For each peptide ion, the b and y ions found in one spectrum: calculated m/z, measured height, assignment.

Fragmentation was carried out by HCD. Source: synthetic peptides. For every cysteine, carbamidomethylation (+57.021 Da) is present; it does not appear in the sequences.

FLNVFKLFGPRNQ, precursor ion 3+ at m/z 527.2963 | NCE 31
	[257.640, 9.0] y4²⁺
	[261.160, 35.0] b2
	[375.203, 14.0] b3
	[480.275, 23.0] y8²⁺
	[514.273, 22.0] y4
	[553.809, 33.0] y9²⁺
	[571.295, 87.0] y5
	[603.343, 11.0] y10²⁺
	[660.365, 100.0] y11²⁺
	[716.907, 30.0] y12²⁺
	[717.406, 27.0] b12²⁺
	[718.363, 80.0] y6
	[831.447, 71.0] y7
	[959.542, 26.0] y8
	[1106.611, 28.0] y9

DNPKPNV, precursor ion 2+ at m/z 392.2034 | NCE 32
	[118.086, 9.0] y1
	[230.077, 17.0] b2
	[232.129, 9.0] y2
	[277.668, 12.0] y5²⁺
	[327.130, 1.0] b3
	[329.182, 100.0] y3
	[457.277, 9.0] y4
	[552.278, 2.0] b5
	[554.330, 33.0] y5
	[666.321, 2.0] b6

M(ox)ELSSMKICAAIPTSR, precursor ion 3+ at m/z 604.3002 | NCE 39
	[175.119, 22.0] y1
	[230.629, 7.0] y4²⁺
	[262.151, 6.0] y2
	[277.085, 27.0] b2
	[363.199, 7.0] y3
	[390.169, 21.0] b3
	[460.251, 100.0] y4
	[477.201, 2.0] b4
	[558.813, 8.0] y10²⁺
	[573.336, 20.0] y5
	[644.373, 26.0] y6
	[711.366, 3.0] y13²⁺
	[715.410, 34.0] y7
	[875.440, 74.0] y8
	[988.524, 43.0] y9
	[1116.619, 9.0] y10
	[1247.660, 2.0] y11

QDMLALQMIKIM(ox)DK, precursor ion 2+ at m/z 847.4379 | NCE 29
	[147.113, 25.0] y1
	[244.093, 60.0] b2
	[262.140, 27.0] y2
	[375.133, 100.0] b3
	[409.175, 30.0] y3
	[488.217, 26.0] b4
	[522.259, 37.0] y4
	[559.254, 29.0] b5
	[603.833, 7.0] y10²⁺
	[650.354, 68.0] y5
	[672.339, 11.0] b6
	[725.895, 29.0] y12²⁺
	[763.438, 28.0] y6
	[894.479, 62.0] y7
	[1022.537, 74.0] y8
	[1135.621, 60.0] y9
	[1206.658, 62.0] y10
	[1319.743, 10.0] y11

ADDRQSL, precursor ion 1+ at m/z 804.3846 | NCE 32
	[187.071, 1.0] b2
	[302.098, 2.0] b3
	[347.193, 3.0] y3
	[458.199, 20.0] b4
	[503.294, 27.0] y4
	[586.258, 3.0] b5
	[618.321, 100.0] y5
	[673.290, 3.0] b6
	[733.348, 1.0] y6

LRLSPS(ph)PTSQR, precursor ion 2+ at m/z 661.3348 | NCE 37
	[175.119, 39.0] y1
	[270.192, 28.0] b2
	[303.178, 7.0] y2
	[383.277, 8.0] b3
	[390.210, 8.0] y3
	[470.309, 46.0] b4
	[588.310, 100.0] y5
	[852.361, 4.0] y7

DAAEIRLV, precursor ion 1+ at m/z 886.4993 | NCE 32
	[187.071, 10.0] b2
	[231.170, 3.0] y2
	[258.108, 22.0] b3
	[387.151, 51.0] b4
	[387.271, 9.0] y3
	[500.235, 8.0] b5
	[500.355, 70.0] y4
	[629.398, 2.0] y5
	[656.336, 30.0] b6
	[700.435, 4.0] y6
	[769.420, 7.0] b7
	[771.472, 100.0] y7

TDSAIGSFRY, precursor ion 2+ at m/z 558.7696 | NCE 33
	[182.081, 3.0] y1
	[217.082, 30.0] b2
	[304.114, 14.0] b3
	[338.182, 2.0] y2
	[371.698, 2.0] y6²⁺
	[375.151, 12.0] b4
	[468.233, 2.0] b9²⁺
	[485.251, 4.0] y3
	[488.235, 2.0] b5
	[572.283, 10.0] y4
	[629.304, 100.0] y5
	[742.388, 47.0] y6
	[813.425, 18.0] y7
	[900.457, 36.0] y8
	[1015.484, 5.0] y9

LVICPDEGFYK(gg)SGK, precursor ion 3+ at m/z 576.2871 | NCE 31
	[147.113, 6.0] y1
	[204.134, 10.0] y2
	[213.160, 64.0] b2
	[291.166, 29.0] y3
	[326.244, 6.0] b3
	[348.687, 8.0] y5²⁺
	[422.222, 5.0] y6²⁺
	[486.274, 8.0] b4
	[533.304, 34.0] y4
	[621.293, 100.0] y10²⁺
	[696.367, 50.0] y5
	[698.354, 6.0] b6
	[701.309, 62.0] y11²⁺
	[757.851, 3.0] y12²⁺
	[843.436, 13.0] y6
	[884.418, 7.0] b8
	[900.457, 30.0] y7
	[1029.500, 17.0] y8
	[1144.527, 11.0] y9
	[1241.580, 74.0] y10
	[1401.610, 3.0] y11

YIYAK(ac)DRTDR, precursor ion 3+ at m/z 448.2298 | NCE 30
	[175.119, 9.0] y1
	[274.151, 5.0] y4²⁺
	[277.155, 3.0] b2
	[391.194, 1.0] y3
	[416.717, 2.0] y6²⁺
	[452.236, 13.0] y7²⁺
	[533.767, 100.0] y8²⁺
	[590.309, 16.0] y9²⁺

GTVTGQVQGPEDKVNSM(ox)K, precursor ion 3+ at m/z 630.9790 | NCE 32
	[147.113, 5.0] y1
	[159.076, 26.0] b2
	[258.145, 6.0] b3
	[294.148, 5.0] y2
	[359.193, 16.0] b4
	[361.697, 1.0] y6²⁺
	[381.180, 8.0] y3
	[416.214, 1.0] b5
	[419.210, 2.0] y7²⁺
	[495.223, 12.0] y4
	[532.258, 9.0] y9²⁺
	[544.273, 1.0] b6
	[560.769, 26.0] y10²⁺
	[594.292, 6.0] y5
	[624.798, 22.0] y11²⁺
	[643.341, 3.0] b7
	[674.332, 33.0] y12²⁺
	[722.387, 8.0] y6
	[738.362, 9.0] y13²⁺
	[766.872, 76.0] y14²⁺
	[817.396, 100.0] y15²⁺
	[837.413, 6.0] y7
	[866.930, 19.0] y16²⁺
	[966.456, 2.0] y8
	[1063.509, 11.0] y9
	[1120.530, 31.0] y10
	[1248.589, 8.0] y11
	[1347.657, 4.0] y12

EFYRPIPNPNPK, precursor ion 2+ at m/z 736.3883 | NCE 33
	[147.113, 10.5] y1
	[244.166, 100.0] y2
	[277.118, 3.5] b2
	[358.208, 3.5] y3
	[452.240, 1.8] b7²⁺
	[455.261, 24.6] y4
	[509.261, 1.8] b8²⁺
	[557.788, 1.8] b9²⁺
	[596.283, 14.0] b4
	[666.357, 19.3] y6
	[671.867, 5.3] y11²⁺
	[779.441, 5.3] y7
	[806.420, 42.1] b6
	[876.494, 12.3] y8
	[903.472, 3.5] b7
	[1017.515, 75.4] b8
	[1114.568, 3.5] b9
	[1195.658, 1.8] y10
	[1228.611, 73.7] b10